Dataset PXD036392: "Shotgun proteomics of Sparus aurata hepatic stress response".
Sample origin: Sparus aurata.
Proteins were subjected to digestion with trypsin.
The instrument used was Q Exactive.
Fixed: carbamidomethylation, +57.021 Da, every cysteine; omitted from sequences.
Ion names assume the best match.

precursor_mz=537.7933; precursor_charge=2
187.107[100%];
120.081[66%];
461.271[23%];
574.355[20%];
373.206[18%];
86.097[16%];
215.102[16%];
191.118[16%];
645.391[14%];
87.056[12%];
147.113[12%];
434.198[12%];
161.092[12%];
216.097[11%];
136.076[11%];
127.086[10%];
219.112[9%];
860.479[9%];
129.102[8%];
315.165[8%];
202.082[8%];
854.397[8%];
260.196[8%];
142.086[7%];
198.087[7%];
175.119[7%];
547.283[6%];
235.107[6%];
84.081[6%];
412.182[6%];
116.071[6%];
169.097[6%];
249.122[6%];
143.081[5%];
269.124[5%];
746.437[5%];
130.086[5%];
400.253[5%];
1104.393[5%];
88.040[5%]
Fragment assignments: 147.11: y1 | 260.20: y2 | 461.27: y4 | 574.36: y5 | 645.39: y6 | 746.44: y7 | 860.48: y8 | 215.10: b2 | 129.10: y1-H2O | 130.09: y1-NH3 | 412.18: b4-H2O | 88.04: a1 | 187.11: a2 | 198.09: internal NT-H2O | 202.08: internal SN | 216.10: internal NT | 315.17: internal VNT | 373.21: internal TAIS | 84.08: immonium K-NH3 | 86.10: immonium L/I | 87.06: immonium N
Proposed sequence: DVNTAISNIK, probability 0.99
Calculated mass: 1073.5717 Da
Precursor error: +0.3 ppm
Bond coverage: 7 of 9
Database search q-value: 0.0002
Protein match: Tubulin alpha chain (TUBA4A, A0A671YEZ2)
Protein positions: 327-336
Protein's organism: Sparus aurata
Order taken from the database: D1-V2, S7-N8